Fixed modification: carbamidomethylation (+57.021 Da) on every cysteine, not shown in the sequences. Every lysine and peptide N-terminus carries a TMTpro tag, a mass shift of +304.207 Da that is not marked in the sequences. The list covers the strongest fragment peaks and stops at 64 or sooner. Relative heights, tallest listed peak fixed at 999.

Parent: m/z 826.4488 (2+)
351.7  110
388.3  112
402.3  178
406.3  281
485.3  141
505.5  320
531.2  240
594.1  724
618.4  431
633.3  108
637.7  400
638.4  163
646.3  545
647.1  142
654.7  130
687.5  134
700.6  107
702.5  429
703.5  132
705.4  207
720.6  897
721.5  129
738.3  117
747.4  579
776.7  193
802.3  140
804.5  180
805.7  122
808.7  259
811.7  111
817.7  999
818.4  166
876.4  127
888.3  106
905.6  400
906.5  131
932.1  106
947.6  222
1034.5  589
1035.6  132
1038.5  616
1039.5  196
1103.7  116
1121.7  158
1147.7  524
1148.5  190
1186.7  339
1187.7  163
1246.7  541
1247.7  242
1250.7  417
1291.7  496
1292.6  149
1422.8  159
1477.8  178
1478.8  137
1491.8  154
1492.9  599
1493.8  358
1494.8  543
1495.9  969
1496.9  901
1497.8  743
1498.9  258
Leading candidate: TVLSAESEELNR
Assignment confidence: 99%
Modifications: only the fixed ones; Elemental formula: C63[13C]7H119N17[15N]2O26; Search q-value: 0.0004; Species: Homo sapiens; Precursor neutral mass: 1650.883 Da; Residues whose order the peaks leave open: S7-E8, L10-N11
Fragment matches:
- y3, 402.3
- b1, 406.3
- b2, 505.5
- y4, 531.2
- b3, 618.4
- b4-H2O, 687.5
- b4, 705.4
- y6, 747.4
- precursor-H2O^2, 817.7
- y7, 876.4
- b6, 905.6
- b6 isotope, 906.5
- y8, 947.6
- y9, 1034.5
- y9 isotope, 1035.6
- b8-H2O, 1103.7
- b8, 1121.7
- y10, 1147.7
- y10 isotope, 1148.5
- y11, 1246.7
- y11 isotope, 1247.7
- b9, 1250.7
- b11, 1477.8
- b11 isotope, 1478.8

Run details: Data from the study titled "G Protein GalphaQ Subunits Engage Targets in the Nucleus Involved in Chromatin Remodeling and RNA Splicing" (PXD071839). Material from Homo sapiens was analysed. The sample: strain: HEK293A; material: cells; extract: streptavidin pulldown of biotinylated proteins; multiplexed conditions: Galphaq(Q209L)-TurboID, Galphaq(wild type)-TurboID, TurboID-CaaX control. The sample was digested using trypsin. Fragmentation: CID; instrument: Orbitrap Fusion. MS2 resolution: low (0.5 m/z tolerance).